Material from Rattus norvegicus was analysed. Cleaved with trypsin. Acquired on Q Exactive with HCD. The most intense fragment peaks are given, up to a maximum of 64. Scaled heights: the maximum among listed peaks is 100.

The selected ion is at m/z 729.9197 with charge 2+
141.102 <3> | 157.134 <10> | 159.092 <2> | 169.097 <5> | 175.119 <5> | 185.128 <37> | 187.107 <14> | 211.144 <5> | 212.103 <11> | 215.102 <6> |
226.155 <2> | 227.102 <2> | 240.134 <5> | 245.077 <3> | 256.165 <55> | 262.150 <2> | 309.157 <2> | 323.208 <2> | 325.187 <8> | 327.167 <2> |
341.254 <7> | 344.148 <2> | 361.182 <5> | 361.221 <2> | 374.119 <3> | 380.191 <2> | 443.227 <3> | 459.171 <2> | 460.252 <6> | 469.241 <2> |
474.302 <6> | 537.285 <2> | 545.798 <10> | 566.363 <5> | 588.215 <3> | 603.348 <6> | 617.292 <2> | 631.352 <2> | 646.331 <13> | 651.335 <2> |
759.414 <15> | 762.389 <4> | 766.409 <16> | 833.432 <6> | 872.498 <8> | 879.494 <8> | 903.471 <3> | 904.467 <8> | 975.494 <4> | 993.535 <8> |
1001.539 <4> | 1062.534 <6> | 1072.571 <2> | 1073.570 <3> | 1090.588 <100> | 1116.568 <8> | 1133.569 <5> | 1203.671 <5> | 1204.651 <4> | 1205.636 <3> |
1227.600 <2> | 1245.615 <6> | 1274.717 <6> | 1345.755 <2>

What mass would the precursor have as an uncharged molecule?
1457.825 Da, found by subtracting 1.00728 from the m/z and multiplying the difference by 2.

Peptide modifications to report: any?
None.

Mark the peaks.
m/z 175.12: y_1+
m/z 262.15: y_2+
m/z 361.22: y_3+
m/z 474.30: y_4+
m/z 603.35: y_5+
m/z 766.41: y_6+
m/z 879.49: y_7+
m/z 993.54: y_8+
m/z 1090.59: y_9+
m/z 545.80: y_9++
m/z 1203.67: y_10+
m/z 1274.72: y_11+
m/z 1345.76: y_12+
m/z 185.13: b_2+
m/z 256.17: b_3+
m/z 1072.57: y_9-H2O+
m/z 1073.57: y_9-NH3+
m/z 537.29: y_9-NH3++
m/z 157.13: a_2+
m/z 169.10: int(VS-H2O)
m/z 187.11: int(VS)
m/z 211.14: int(LP)
m/z 212.10: int(PN)
m/z 325.19: int(LPN)
m/z 617.29: int(PNIYE)

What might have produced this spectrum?
LAALPNIYELVSR
Estimated probability: 0.99
Apparently also in the isolation window: DVEDEILWVGER/2 at m/z 730.36, with b_2+ 215.10, y_3+ 361.18, b_4+ 459.17, y_4+ 460.25, b_5+ 588.22, y_5+ 646.33, y_6+ 759.41, y_7+ 872.50, y_8+ 1001.54, y_9+ 1116.57, y_10+ 1245.62